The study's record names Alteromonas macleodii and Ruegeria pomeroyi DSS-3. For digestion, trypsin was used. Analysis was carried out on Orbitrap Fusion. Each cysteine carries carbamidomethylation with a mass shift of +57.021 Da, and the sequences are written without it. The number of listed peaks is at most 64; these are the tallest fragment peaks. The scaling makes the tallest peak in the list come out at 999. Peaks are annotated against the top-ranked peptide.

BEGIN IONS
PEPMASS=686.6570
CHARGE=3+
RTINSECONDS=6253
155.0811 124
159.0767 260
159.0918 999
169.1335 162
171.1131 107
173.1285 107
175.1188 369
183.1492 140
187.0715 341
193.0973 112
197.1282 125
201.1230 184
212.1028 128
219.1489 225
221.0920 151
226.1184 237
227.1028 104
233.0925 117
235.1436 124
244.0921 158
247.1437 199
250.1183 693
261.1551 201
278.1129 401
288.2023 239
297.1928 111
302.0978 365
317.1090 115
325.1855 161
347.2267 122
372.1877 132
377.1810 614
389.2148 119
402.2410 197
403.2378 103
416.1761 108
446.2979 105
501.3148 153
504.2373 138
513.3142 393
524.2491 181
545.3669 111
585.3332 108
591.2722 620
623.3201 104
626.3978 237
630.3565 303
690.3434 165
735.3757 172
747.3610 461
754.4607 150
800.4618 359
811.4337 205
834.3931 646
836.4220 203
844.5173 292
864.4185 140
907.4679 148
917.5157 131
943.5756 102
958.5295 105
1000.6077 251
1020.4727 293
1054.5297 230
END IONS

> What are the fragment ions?
159.0918: immonium W, 250.1183: a2, 834.3931: y8, 591.2722: y5, 377.1810: b3, 747.3610: y7, 278.1129: b2, 1020.4727: y9, 261.1551: y2, 524.2491: b4, 690.3434: y6, 504.2373: y4, 372.1877: y3-NH3, 389.2148: y3, 317.1090: int(NSD), 416.1761: int(VNSD), 623.3201: b5

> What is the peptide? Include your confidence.
NYVFVNSDVWSGVSDQNK
Match confidence: firm
Probable second peptide in the scan: VTPVTALDDTQYQIGPIAR (3+, m/z 686.70): 175.1188: y1, 201.1230: b2, 513.3142: y5, 626.3978: y6, 754.4607: y7, 917.5157: y8